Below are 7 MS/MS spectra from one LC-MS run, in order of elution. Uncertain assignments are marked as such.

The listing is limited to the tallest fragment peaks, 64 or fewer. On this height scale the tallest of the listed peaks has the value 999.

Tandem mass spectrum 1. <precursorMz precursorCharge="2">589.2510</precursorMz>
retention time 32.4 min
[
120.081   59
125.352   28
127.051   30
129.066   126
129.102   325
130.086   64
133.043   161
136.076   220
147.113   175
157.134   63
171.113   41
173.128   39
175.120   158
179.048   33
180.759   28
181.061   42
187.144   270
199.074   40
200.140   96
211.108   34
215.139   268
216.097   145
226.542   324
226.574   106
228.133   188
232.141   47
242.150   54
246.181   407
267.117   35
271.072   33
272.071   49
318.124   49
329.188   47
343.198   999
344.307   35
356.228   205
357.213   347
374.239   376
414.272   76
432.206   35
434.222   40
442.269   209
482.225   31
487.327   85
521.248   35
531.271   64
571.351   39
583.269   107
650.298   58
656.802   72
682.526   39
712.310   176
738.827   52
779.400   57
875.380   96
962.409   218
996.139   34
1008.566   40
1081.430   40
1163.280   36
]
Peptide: TNSYETFC[+57.0215]R
How sure: 99%
Fragment annotation:
ion	m/z
immonium F	120.081
immonium C(cam)	133.043
immonium Y	136.076
y1	175.120
b2-NH3	199.074
b2	216.097
y2-NH3	318.124
y3	482.225
y4	583.269
y5	712.310
y6	875.380
y7	962.409

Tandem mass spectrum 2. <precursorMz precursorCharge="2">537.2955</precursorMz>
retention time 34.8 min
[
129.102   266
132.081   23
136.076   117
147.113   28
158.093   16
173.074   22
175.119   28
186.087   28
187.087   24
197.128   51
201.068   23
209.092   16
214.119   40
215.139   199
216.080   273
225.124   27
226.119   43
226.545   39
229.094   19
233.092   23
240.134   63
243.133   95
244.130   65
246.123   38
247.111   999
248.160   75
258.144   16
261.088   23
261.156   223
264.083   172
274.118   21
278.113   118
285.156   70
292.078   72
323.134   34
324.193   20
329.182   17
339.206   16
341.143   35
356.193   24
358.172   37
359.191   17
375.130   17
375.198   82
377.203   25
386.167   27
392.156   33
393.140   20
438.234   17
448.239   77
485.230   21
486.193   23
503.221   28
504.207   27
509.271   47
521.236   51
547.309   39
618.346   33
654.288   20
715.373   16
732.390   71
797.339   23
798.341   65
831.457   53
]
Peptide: ELVNAVAEKT
How sure: 99%
Fragment annotation:
ion	m/z
a2	215.139
b2-H2O	225.124
b2	243.133
y2	248.160
b3-H2O	324.193
y3-H2O	359.191
y3	377.203
b4-H2O	438.234
y4	448.239
b5-H2O	509.271
y5	547.309
y6	618.346
y7	732.390
y8	831.457

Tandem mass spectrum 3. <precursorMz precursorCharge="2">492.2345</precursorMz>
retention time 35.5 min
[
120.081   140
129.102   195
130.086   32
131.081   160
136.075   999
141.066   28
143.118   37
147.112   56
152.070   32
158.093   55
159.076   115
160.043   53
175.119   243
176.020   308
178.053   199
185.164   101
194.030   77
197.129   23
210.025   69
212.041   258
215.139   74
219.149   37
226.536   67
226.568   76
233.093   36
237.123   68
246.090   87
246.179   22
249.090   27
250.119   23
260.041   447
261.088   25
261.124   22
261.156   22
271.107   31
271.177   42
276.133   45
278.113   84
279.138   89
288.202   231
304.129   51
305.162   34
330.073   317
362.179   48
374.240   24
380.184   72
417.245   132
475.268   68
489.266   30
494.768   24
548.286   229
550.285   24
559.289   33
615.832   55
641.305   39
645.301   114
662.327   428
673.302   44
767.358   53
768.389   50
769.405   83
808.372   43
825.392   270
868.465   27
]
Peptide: GTYNMEIR
How sure: 99%
Fragment annotation:
ion	m/z
a2	131.081
immonium Y	136.075
b2-H2O	141.066
y1-NH3	158.093
b2	159.076
y1	175.119
NM internal	246.090
YN-CO internal	250.119
ME internal	261.088
y2-NH3	271.177
YN internal	278.113
y2	288.202
b3-H2O	304.129
y3	417.245
y4	548.286
y5-NH3	645.301
y5	662.327
y6-NH3	808.372
y6	825.392

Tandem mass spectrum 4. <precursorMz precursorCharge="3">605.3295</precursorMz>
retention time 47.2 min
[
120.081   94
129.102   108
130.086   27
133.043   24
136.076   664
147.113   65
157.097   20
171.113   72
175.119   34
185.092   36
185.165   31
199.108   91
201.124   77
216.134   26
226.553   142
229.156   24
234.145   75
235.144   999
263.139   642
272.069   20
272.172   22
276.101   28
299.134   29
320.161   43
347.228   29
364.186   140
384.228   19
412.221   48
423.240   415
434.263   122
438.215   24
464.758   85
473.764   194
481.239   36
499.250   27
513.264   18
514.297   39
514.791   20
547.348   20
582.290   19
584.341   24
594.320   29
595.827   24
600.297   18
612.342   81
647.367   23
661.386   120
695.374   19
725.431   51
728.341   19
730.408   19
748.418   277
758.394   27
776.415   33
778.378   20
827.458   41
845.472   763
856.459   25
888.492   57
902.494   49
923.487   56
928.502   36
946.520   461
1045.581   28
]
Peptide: VLGRADIYFEDGKVTK at M+3
How sure: 90%
Fragment annotation:
ion	m/z
immonium F	120.081
y1-H2O	129.102
y1-NH3	130.086
immonium Y	136.076
y1	147.113
a2	185.165
y3	347.228
b6	612.342
y6	647.367
b7	725.431
y7-H2O	758.394
y7	776.415
y15++	856.459
b8	888.492
y8	923.487

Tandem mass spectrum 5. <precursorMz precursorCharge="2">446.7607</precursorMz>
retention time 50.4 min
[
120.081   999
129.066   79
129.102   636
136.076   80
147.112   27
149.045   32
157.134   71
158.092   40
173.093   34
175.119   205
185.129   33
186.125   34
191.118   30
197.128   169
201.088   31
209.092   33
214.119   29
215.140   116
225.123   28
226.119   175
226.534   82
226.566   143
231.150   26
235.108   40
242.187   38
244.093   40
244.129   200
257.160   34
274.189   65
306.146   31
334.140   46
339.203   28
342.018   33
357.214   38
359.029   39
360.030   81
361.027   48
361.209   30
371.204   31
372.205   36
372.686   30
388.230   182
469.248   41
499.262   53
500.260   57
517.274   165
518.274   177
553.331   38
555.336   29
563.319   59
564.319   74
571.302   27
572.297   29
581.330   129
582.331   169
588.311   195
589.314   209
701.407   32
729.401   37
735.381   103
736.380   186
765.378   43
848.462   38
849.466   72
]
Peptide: no peptide assigned

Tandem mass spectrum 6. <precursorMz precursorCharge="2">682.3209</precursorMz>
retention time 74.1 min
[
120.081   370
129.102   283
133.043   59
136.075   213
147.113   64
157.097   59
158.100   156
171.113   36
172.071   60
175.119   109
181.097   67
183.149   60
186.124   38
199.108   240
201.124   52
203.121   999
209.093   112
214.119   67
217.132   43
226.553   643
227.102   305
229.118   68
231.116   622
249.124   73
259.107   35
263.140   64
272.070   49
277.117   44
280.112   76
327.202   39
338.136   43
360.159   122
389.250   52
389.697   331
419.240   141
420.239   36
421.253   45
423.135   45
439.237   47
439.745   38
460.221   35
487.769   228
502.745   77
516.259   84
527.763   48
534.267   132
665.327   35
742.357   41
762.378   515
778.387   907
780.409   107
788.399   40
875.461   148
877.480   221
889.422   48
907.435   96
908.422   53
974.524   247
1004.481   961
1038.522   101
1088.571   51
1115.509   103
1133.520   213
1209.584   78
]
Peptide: MVEPEPFDRPF
How sure: 99%
Fragment annotation:
ion	m/z
immonium F	120.081
EP-CO internal	199.108
VE-CO internal	201.124
a2	203.121
EP-H2O internal	209.093
EP internal	227.102
VE internal	229.118
b2	231.116
y2	263.140
b3	360.159
y6++	389.697
y3	419.240
y8++	502.745
y4-H2O	516.259
y4	534.267
y6	778.387
y7-H2O	889.422
y7	907.435
y8	1004.481
y9-H2O	1115.509
y9	1133.520

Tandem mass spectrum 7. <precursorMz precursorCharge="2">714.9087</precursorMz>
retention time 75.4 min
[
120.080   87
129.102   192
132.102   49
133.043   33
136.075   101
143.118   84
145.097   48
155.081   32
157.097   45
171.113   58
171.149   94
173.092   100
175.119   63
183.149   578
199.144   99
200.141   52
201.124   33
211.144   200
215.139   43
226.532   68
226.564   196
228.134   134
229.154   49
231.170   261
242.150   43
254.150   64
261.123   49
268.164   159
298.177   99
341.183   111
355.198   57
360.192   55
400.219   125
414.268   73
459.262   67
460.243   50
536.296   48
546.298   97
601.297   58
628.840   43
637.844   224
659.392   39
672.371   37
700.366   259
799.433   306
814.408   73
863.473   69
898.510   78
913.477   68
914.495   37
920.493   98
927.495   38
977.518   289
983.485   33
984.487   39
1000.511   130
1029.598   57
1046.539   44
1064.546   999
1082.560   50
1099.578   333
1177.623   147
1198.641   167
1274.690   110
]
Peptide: ATLNPDKPYVVVL
How sure: 99%
Fragment annotation:
ion	m/z
y1	132.102
immonium Y	136.075
a2	145.097
b2-H2O	155.081
b2	173.092
y2	231.170
b3-H2O	268.164
PDK internal	341.183
PYV internal	360.192
b4	400.219
PYVV internal	459.262
PDKPY internal	601.297
PDKPYV internal	700.366
b9-NH3	983.485
b9-NH3 13C	984.487
b9	1000.511
y9	1029.598
b10-NH3	1082.560
b10	1099.578
b11	1198.641

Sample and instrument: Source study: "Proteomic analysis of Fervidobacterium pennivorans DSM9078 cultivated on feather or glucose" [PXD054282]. Taxonomy: Fervidobacterium pennivorans DSM 9078. Sample details: strain: DSM 9078; genome: CP003260. Digestion protease: trypsin. Instrument of acquisition: Orbitrap Exploris 480.